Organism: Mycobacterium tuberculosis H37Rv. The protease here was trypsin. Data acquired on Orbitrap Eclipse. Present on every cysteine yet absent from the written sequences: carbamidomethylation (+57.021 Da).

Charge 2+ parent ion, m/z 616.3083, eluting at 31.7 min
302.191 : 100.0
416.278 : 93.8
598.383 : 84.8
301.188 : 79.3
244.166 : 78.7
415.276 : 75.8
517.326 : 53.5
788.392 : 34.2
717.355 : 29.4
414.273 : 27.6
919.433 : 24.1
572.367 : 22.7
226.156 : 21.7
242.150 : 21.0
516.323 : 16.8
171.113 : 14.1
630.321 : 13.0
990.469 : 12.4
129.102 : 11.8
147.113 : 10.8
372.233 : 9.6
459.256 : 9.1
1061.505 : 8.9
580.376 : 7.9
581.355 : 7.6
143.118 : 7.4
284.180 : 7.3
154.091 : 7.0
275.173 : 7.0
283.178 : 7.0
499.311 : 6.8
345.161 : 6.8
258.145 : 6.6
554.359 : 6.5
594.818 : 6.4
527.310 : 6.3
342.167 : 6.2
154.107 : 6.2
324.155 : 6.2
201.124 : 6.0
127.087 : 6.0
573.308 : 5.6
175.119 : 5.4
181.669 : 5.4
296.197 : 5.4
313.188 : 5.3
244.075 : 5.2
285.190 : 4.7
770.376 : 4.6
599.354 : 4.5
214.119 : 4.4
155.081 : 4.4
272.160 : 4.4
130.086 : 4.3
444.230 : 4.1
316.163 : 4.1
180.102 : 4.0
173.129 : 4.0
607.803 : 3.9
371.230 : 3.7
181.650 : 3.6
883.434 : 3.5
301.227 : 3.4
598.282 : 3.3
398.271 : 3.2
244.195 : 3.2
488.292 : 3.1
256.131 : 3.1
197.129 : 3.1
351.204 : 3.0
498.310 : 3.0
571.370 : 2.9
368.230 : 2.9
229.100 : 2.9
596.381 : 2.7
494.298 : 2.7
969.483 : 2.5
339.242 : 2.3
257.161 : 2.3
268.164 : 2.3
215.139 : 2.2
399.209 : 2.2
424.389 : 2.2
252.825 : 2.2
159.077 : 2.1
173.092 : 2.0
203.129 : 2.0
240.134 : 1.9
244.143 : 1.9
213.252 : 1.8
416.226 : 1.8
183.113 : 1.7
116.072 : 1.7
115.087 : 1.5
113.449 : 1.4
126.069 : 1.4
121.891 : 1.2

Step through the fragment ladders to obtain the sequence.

Precursor: m/z 616.3083; charge: 2+; neutral mass: 1230.602 Da.

Take water plus a proton (19.018) as the start and read the y series from the C-terminus:
y1 147.113: +128.095 = K
y? 459.256: +312.143 = unidentified residues
y? 630.321: +171.065 = possibly G + N (order not shown)
y? 717.355: +87.034 = S
y? 788.392: +71.037 = A
y? 919.433: +131.041 = M
y? 990.469: +71.036 = A
y? 1061.505: +71.036 = A
End of the y ladder to MH+: 170.10 = possibly A + V, or G + L/I (order not shown)

b series (read from the N-terminus; start 1.007, a proton):
b2 171.113: +170.106 = possibly A + V, or G + L/I (order not shown)
b3 242.150: +71.037 = A
b4 313.188: +71.038 = A
b5 444.230: +131.042 = M

Combined: [170.106]AAMAS[171.065][312.143]K. These steps give only the mass of each gap.

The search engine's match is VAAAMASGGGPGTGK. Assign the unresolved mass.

170.106: VA, 170.106 by calculation
171.065: GGG, 171.064 by calculation
312.143: PGTG, 312.143 by calculation
Peptide mass: 1230.603 Da (calculated).

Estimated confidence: 99%
Ions assigned:
y1	147.113
y5	459.256
y8	630.321
y9	717.355
y10	788.392
y11	919.433
y12	990.469
y13	1061.505
b2	171.113
b3	242.150
b4	313.188
b5	444.230
y1-18	129.102
y1-17	130.086
y10-18	770.376
a2	143.118